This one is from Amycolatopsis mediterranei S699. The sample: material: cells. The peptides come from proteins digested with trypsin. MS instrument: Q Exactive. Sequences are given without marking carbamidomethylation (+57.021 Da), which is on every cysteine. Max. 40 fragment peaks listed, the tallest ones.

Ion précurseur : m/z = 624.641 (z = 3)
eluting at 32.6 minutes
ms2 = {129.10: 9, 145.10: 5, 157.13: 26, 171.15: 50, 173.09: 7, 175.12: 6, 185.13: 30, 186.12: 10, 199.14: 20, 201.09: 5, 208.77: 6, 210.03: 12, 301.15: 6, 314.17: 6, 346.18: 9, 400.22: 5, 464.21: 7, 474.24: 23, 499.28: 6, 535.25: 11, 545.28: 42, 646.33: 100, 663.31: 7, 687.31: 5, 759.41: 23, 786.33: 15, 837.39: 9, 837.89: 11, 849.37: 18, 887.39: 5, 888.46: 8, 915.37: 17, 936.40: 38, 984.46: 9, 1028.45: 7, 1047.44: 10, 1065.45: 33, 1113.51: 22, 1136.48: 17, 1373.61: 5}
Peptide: VVGKDPESGDEITAQNGR (firm)
Intensity explained: 58% | Backbone bonds with an ion: 9 of 17 | Protein match: DNA topoisomerase 1 (topA, A0A9R0P769) | Organism: Amycolatopsis mediterranei | Measured neutral mass: 1870.901 Da | Order not fixed by the main ion series: G3-D5, P6-D10, N16-G17
Peak annotations:
175.12 → y1
346.18 → y3
474.24 → y4
545.28 → y5
646.33 → y6
759.41 → y7
888.46 → y8
1373.61 → y13
687.31 → y13(2+)
837.39 → y16(2+)
199.14 → b2
499.28 → b5
984.46 → b10
1113.51 → b11
171.15 → a2
145.10 → int TA-28
173.09 → int TA
186.12 → int GK
301.15 → int GKD
400.22 → int VGKD
837.89 → y16(2+) iso1